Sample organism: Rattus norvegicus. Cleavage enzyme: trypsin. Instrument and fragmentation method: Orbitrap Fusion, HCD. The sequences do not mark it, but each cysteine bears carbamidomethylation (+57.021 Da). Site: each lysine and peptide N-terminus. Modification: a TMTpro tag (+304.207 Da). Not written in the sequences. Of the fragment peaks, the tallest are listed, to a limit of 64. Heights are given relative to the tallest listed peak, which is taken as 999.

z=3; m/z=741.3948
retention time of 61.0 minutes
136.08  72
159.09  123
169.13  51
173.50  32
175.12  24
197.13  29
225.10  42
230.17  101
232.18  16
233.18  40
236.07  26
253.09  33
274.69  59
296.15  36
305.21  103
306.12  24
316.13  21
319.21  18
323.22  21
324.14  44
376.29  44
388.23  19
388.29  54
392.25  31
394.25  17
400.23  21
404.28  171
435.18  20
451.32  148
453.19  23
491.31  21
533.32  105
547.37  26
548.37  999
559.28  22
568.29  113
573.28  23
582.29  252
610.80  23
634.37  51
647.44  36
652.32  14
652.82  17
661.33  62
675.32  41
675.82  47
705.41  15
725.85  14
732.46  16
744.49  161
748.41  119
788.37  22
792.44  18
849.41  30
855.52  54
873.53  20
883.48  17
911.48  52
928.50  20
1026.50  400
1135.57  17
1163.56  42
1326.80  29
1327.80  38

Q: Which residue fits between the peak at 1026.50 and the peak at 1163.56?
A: The difference is 137.06, which corresponds to histidine (H), residue mass 137.06.

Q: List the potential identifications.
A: VETNYDHWEPVPK, almost certain, 99%

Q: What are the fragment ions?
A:
136.08 immonium Y
159.09 immonium W
169.13 internal PV-CO
197.13 internal PV
225.10 internal DH-CO
253.09 internal DH
274.69 y2^2+
296.15 internal HW-CO
305.21 whole tag
316.13 internal WE
324.14 internal HW
376.29 a1
404.28 b1
435.18 internal HWE-H2O
451.32 y1
453.19 internal HWE
533.32 b2
548.37 y2
573.28 b7-H2O^2+
582.29 b7^2+
634.37 b3
647.44 y3
675.32 b8^2+
675.82 b8^2+ 13C
744.49 y4
748.41 b4
788.37 b10^2+
855.52 y5-H2O
873.53 y5
883.48 a5
911.48 b5
1026.50 b6
1135.57 a7
1163.56 b7

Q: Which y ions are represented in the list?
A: y1, y2, y3, y4 and y5.

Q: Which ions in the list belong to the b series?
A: b1, b2, b3, b4, b5, b6, b7, b8 and b10.